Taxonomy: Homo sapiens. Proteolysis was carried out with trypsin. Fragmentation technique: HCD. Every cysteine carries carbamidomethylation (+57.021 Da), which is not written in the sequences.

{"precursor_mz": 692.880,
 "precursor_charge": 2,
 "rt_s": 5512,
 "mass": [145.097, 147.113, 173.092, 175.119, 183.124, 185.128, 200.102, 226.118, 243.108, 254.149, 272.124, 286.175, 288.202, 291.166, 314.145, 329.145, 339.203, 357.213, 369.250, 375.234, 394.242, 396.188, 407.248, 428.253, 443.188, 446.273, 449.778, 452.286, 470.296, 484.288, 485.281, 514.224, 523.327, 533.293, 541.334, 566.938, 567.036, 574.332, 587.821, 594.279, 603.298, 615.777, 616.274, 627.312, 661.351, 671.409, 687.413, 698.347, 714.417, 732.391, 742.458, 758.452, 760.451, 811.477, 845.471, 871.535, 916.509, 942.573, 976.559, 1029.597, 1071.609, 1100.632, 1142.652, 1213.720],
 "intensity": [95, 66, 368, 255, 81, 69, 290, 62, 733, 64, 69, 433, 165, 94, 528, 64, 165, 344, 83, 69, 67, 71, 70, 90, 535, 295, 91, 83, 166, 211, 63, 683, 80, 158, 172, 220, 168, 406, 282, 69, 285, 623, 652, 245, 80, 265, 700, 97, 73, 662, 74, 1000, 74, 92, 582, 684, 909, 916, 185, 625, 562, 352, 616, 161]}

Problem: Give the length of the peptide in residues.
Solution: A total of 13 residues.

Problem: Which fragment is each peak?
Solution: y1 +R = 175.119, y2 +L = 288.202, y3 +S = 375.234, y4 +A = 446.273, y5 +Q = 574.332, y6 +L = 687.413, y7 +A = 758.452, y8 +L = 871.535, y9 +A = 942.573, y10 +E = 1071.609, y11 +A = 1142.652, b2 +[Carbamyl]-AQ = 243.108, b3 +A = 314.145, b4 +E = 443.188, b5 +A = 514.224, b6 +L = 627.312, b7 +A = 698.347, internal-AL = 185.128, internal-QA = 200.102, internal-AEA = 272.124, internal-QAE = 329.145, internal-ALAL = 369.250

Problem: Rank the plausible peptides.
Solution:
- [Carbamyl]-AQAEALALQASLR (prob. 99%)

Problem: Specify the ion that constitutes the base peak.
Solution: m/z 758.452 is identified as y7, representing the last 7 residues (ALQASLR), charge 1+.